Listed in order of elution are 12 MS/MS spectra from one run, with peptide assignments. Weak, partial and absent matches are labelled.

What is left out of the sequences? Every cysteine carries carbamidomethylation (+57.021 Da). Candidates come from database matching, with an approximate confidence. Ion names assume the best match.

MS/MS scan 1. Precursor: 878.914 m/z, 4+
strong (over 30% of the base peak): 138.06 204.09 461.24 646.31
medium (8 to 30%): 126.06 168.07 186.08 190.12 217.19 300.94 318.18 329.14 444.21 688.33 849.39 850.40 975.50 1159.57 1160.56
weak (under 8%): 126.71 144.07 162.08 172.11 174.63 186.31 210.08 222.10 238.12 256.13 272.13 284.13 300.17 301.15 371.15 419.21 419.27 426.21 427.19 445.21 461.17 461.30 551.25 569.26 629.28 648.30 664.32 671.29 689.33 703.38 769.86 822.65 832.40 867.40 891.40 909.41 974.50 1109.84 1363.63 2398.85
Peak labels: -
Possible sequences: no peptide assigned
Measured neutral mass: 3511.627 Da

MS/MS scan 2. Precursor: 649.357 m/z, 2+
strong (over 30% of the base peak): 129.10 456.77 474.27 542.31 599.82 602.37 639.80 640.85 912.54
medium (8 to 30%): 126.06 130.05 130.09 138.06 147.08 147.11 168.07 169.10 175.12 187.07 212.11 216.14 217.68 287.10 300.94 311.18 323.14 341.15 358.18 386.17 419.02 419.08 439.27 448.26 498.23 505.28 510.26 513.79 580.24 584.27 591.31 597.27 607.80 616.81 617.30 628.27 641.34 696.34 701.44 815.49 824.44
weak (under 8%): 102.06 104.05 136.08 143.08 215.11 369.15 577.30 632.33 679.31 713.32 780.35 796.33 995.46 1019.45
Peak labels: -
Possible sequences: no confident match
Measured neutral mass: 1296.699 Da

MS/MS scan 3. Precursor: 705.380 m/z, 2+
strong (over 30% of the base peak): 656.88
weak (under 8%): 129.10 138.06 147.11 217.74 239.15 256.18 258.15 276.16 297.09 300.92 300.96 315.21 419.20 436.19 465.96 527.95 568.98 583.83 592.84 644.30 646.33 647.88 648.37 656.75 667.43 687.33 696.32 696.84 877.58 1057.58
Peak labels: -
Possible sequences: no confident match
Measured neutral mass: 1408.745 Da

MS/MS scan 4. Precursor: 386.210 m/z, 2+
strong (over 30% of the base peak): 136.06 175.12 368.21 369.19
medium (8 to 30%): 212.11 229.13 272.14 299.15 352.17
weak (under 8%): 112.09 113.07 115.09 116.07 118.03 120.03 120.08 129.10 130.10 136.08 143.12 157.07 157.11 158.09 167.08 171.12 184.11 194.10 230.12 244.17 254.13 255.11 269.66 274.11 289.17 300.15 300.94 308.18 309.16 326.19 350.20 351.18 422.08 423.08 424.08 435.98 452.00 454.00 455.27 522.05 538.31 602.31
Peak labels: -
Possible sequences: unidentified
Measured neutral mass: 770.405 Da

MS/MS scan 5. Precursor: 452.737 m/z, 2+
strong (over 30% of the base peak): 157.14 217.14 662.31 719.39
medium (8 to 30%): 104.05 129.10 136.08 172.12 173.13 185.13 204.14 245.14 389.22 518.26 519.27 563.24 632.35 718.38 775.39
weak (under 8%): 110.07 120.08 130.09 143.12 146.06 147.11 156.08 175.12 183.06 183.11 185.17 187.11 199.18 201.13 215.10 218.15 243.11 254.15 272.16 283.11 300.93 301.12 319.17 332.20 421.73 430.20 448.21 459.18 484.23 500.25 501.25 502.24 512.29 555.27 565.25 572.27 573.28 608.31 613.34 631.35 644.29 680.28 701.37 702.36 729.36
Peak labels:
147.11 → y1 +K
719.39 → y6
243.11 → b3 +NAG
572.27 → b6 +SEL
129.10 → y1-H2O
130.09 → y1-NH3
701.37 → y6-H2O
702.36 → y6-NH3
Possible sequences:
#1 NAGSELWK | 35%
#2 KNSNEQGK | 30%
The evidence is split between these peptides.
Measured neutral mass: 903.459 Da

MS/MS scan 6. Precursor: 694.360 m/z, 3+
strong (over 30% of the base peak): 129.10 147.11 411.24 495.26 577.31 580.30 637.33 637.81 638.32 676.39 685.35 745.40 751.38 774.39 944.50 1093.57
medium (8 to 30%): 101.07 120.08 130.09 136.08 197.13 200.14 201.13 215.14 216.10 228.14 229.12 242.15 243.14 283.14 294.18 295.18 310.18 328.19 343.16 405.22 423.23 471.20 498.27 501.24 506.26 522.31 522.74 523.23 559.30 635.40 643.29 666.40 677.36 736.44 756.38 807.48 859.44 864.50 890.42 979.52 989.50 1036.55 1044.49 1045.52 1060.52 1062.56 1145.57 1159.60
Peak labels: -
Possible sequences: unknown
Measured neutral mass: 2080.058 Da

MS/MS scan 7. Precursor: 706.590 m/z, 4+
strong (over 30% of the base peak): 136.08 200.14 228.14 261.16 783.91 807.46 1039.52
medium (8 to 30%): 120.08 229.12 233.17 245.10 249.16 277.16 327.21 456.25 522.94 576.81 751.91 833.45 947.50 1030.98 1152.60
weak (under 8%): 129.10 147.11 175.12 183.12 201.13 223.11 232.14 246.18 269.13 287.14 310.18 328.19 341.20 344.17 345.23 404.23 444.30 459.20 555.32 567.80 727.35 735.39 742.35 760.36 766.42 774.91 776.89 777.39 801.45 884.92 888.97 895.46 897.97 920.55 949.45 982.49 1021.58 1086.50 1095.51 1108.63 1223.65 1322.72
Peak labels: -
Possible sequences: unknown
Measured neutral mass: 2822.331 Da

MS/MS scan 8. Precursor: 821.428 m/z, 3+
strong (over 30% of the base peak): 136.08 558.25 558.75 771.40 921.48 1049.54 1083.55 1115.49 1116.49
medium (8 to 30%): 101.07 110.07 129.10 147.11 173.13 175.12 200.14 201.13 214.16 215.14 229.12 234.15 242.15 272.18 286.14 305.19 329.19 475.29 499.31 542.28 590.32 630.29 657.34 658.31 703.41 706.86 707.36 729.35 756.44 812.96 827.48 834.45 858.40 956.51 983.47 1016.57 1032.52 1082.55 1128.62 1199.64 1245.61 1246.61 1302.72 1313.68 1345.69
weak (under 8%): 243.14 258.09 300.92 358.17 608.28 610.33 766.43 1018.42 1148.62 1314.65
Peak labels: -
Possible sequences: unidentified
Measured neutral mass: 2461.262 Da

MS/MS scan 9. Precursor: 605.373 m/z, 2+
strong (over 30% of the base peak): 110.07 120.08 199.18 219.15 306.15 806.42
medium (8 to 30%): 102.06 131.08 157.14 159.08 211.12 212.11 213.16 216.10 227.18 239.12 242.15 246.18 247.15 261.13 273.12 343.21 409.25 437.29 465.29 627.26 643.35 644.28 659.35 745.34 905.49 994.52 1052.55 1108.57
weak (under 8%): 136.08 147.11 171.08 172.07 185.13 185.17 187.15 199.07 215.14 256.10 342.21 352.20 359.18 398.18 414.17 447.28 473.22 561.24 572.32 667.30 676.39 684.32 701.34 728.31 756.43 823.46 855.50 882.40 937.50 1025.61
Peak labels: -
Possible sequences: unidentified
Measured neutral mass: 1208.731 Da

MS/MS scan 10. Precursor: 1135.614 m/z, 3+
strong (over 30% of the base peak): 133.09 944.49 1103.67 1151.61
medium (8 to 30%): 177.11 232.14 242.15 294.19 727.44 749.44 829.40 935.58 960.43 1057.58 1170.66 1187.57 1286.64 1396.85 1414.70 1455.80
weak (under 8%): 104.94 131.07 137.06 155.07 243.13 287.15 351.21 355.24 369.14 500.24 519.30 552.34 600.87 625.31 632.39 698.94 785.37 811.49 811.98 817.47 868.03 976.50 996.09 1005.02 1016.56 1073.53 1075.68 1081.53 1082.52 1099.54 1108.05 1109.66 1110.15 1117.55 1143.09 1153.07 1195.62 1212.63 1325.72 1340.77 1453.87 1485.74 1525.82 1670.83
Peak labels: -
Possible sequences: no confident match
Measured neutral mass: 3403.820 Da

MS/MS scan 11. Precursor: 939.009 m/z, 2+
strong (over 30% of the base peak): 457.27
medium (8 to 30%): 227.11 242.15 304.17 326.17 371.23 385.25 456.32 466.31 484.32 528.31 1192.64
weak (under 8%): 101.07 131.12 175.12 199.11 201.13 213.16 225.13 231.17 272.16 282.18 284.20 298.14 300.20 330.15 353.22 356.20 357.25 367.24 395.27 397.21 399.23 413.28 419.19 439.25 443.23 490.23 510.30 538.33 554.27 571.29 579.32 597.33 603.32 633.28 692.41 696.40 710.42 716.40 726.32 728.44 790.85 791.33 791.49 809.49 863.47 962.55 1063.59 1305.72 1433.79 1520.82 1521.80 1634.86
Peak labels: -
Possible sequences: unassigned
Measured neutral mass: 1876.003 Da

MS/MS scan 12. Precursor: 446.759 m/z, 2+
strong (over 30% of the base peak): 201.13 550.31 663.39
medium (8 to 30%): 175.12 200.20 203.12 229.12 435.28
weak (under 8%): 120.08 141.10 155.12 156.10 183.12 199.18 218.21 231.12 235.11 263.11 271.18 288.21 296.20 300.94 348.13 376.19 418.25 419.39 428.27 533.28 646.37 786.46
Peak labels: -
Possible sequences: unidentified
Measured neutral mass: 891.503 Da

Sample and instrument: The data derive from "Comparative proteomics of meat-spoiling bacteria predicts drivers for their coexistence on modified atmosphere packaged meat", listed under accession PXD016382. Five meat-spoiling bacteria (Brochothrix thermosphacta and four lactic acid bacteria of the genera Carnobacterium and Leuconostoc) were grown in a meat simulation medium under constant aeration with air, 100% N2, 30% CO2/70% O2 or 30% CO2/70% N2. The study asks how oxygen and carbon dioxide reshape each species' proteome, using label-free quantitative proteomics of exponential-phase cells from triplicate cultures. Recorded for this sample: material: bacterial cells; medium: meat simulation medium; time: exponential growth phase. The digesting enzyme was trypsin. The instrument in this experiment was Q Exactive HF-X; ions were fragmented by HCD.